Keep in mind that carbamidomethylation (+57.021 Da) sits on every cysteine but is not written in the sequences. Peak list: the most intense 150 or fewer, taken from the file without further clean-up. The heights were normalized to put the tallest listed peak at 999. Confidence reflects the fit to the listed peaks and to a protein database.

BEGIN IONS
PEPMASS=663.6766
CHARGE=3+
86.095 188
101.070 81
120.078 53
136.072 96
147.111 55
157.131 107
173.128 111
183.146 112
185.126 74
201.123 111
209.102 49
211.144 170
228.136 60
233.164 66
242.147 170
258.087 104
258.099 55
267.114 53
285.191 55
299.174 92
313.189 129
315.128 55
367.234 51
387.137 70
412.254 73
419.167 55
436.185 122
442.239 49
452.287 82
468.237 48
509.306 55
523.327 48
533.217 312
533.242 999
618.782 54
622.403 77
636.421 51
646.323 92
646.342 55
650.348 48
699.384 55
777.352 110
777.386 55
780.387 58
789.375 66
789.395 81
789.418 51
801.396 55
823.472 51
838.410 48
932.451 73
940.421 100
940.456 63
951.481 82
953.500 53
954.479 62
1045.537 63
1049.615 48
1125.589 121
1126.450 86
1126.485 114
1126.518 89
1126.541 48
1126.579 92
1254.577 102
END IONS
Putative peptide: AIGAVPLIQGEYMIPCEK
Match probability: 99%
Close rivals: none in contention
Theoretical neutral mass: 1988.0111 Da
Precursor mass error: -1.6 ppm
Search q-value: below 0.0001
From protein: Cathepsin D (CTSD, P07339)
Residues: 314-331
Residues the ladder does not order: A1-I2, I8-Q9, G10-E11, C16-E17
Peak labels: 147.111 (y1+) | 436.185 (y3+) | 533.242 (y4+) | 646.323 (y5+) | 777.352 (y6+) | 940.421 (y7+) | 1126.485 (y9+) | 789.395 (y13++) | 185.126 (b2+) | 242.147 (b3+) | 313.189 (b4+) | 412.254 (b5+) | 509.306 (b6+) | 622.403 (b7+) | 1049.615 (b11+) | 419.167 (y3-NH3+) | 618.782 (y10-H2O++) | 780.387 (y13-H2O++) | 157.131 (a2+) | 285.191 (a4+) | 211.144 (internal PL) | 315.128 (internal QGE) | 452.287 (internal PLIQ) | 86.095 (imm. L/I) | 101.070 (imm. Q)

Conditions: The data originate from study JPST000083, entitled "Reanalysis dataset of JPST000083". Sample origin: Homo sapiens. Deep proteome profiling of a human induced pluripotent stem cell line by single-shot LC-MS/MS on a two-meter monolithic silica C18 capillary column without prefractionation. there are no experimental groups. Sample conditions: strain: 414C2 induced pluripotent stem cell line; material: cells. Enzymatic digestion was performed using trypsin. Spectra were acquired on TripleTOF 5600.